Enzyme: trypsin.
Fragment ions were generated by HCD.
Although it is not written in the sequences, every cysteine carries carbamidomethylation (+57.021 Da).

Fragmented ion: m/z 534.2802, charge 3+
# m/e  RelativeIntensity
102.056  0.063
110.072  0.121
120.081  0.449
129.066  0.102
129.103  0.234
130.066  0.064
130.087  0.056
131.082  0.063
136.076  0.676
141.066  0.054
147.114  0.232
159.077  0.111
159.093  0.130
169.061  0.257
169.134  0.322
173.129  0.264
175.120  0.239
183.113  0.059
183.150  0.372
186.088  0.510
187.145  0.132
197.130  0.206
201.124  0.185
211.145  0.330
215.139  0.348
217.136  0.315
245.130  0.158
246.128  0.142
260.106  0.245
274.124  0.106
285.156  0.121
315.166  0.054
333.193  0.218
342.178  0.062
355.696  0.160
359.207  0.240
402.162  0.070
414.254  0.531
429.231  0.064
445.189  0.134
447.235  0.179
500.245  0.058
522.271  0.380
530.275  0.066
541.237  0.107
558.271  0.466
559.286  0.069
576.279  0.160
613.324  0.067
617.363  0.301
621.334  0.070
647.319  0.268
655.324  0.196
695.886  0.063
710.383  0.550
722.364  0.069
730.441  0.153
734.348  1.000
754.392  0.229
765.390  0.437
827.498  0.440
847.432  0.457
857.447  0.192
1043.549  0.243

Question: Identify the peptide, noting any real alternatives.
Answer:
1) GQVCLPVISAENWK | 99%

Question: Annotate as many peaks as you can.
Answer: 734.35: y6; 186.09: b2; 558.27: b5; 847.43: y7; 647.32: y5; 169.06: b2-NH3; 1043.55: y9; 129.10: y1-H2O; 147.11: y1; 754.39: b7; 333.19: y2; 655.32: b6; 447.24: y3; 576.28: y4; 445.19: b4; 159.09: Imm-W; 285.16: b3; 402.16: internal SAEN; 530.28: a5; 102.06: Imm-E; 130.09: y1-NH3

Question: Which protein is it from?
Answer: Ubiquitin-conjugating enzyme E2 L3 (UBE2L3, P68036), residues 83 to 96 (other genes whose proteins hold it: 1).

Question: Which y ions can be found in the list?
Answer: y1, y2, y3, y4, y5, y6, y7 and y9.

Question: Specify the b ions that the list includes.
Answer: b2, b3, b4, b5, b6 and b7.

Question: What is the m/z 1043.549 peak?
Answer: m/z 1043.549 represents y9, namely the last 9 residues (PVISAENWK), charge 1+.